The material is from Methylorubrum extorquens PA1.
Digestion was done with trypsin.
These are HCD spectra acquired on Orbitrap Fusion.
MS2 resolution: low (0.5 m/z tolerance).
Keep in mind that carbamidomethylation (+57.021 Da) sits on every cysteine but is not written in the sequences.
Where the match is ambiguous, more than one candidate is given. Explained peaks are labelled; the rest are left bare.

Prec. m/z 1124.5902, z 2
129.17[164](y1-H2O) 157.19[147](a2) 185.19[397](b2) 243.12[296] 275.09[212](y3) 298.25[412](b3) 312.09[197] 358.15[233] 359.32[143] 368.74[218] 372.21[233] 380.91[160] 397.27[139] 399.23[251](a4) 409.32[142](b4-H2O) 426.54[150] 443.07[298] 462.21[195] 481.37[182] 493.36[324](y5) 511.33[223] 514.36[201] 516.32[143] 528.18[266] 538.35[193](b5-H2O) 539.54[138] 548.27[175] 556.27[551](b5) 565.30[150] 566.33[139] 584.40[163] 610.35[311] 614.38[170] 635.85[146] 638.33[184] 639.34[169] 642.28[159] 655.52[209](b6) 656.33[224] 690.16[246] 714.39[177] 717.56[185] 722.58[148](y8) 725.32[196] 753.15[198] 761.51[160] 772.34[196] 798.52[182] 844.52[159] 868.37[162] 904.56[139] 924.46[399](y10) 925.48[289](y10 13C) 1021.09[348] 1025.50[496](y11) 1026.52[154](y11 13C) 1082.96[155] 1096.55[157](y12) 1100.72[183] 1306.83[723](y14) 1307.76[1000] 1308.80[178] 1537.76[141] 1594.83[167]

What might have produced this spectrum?
ALLEEVGTEPLATTTSAAAFAGK
Probability correct: 99%

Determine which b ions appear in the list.
b2, b3, b5 and b6.

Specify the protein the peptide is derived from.
DNA ligase (ligA, A9VWA4), residues 721 to 743.

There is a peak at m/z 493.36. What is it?
The identity of the m/z 493.36 peak is y5: the last 5 residues (AFAGK), charge 1+.